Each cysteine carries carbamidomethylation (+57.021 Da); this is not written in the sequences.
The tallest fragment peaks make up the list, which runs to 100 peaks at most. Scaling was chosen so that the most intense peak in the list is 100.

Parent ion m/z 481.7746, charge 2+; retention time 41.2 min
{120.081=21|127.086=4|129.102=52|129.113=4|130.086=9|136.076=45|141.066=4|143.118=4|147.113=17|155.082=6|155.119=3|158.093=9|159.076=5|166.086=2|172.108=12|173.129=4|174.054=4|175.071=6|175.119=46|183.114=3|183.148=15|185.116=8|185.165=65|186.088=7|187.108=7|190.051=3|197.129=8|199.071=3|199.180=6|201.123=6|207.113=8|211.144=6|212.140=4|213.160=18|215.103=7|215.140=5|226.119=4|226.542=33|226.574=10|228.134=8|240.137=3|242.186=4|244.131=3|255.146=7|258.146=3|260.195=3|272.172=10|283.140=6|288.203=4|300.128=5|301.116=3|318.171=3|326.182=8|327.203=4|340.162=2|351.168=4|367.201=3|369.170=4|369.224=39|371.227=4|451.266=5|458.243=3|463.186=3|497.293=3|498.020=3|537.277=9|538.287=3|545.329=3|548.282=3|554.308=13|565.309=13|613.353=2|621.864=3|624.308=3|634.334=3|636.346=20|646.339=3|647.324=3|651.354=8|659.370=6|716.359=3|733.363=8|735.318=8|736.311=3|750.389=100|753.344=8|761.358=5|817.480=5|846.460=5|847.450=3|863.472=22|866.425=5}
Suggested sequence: VLNANYLR (99%)
Elemental formula: C43H71N13O12
Monoisotopic mass: 961.5345 Da
Precursor mass error: +0.1 ppm
Matched intensity: 43%
Bonds covered: 7 of 7
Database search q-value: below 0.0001
Taxon: Fervidobacterium pennivorans
Peptide ends: one end was not made by the enzyme
Order not shown by the fragments: none
Fragment matches: imm. R at 129.113 | imm. Y at 136.076 | y1-NH3 at 158.093 | y1 at 175.119 | a2 at 185.165 | internal-NA at 186.088 | b2 at 213.160 | internal-LN at 228.134 | y2 at 288.203 | internal-NAN at 300.128 | b3 at 327.203 | y3 at 451.266 | y4-NH3 at 548.282 | y4 at 565.309 | y5 at 636.346 | y6-NH3 at 733.363 | y6 at 750.389 | y7 at 863.472

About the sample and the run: The sample is from Fervidobacterium pennivorans DSM 9078. Sample conditions: strain: DSM 9078; genome: CP003260. The protease here was trypsin. The instrument was Orbitrap Exploris 480.